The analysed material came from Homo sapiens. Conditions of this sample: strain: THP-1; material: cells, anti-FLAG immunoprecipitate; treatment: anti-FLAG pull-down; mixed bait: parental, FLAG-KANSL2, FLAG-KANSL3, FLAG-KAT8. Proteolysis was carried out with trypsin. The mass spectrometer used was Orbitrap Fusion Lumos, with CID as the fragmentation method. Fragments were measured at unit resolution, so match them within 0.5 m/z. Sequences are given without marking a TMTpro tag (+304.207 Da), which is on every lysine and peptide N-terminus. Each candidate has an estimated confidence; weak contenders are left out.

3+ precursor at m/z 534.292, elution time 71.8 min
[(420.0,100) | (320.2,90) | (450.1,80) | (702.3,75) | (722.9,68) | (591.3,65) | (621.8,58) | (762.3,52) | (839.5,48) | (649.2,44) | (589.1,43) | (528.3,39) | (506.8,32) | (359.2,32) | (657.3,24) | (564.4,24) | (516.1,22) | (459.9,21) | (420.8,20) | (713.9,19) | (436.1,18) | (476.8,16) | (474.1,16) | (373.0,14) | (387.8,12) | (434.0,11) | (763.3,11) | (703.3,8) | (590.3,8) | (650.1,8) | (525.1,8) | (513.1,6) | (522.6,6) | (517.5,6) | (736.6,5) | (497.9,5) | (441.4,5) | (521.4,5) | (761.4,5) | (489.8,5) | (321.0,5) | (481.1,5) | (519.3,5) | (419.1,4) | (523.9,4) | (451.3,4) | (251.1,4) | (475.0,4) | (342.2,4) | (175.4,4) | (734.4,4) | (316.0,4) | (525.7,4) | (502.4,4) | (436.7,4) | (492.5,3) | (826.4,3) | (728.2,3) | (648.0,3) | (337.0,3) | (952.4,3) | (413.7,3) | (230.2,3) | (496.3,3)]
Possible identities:
#1 DTQIHLDDALR [0.35]
#2 DTQLHLDDALR [0.30]
#3 DTQLHLDDAIR [0.30]
I/L variants: identical fragment masses.
Explained peaks for the leading candidate:
* 359.2 = y3
* 420.0 = b1 or y7²⁺
* 450.1 = b5²⁺
* 474.1 = y4
* 475.0 = y4 13C
* 476.8 = y8²⁺
* 506.8 = b6²⁺
* 528.3 = p-H2O³⁺
* 564.4 = b7²⁺
* 589.1 = y5
* 590.3 = y5 13C
* 591.3 = y10²⁺
* 621.8 = b8²⁺
* 649.2 = b3
* 650.1 = b3 13C
* 657.3 = b9²⁺
* 702.3 = y6
* 703.3 = y6 13C
* 713.9 = b10²⁺
* 762.3 = b4
* 763.3 = b4 13C
* 952.4 = y8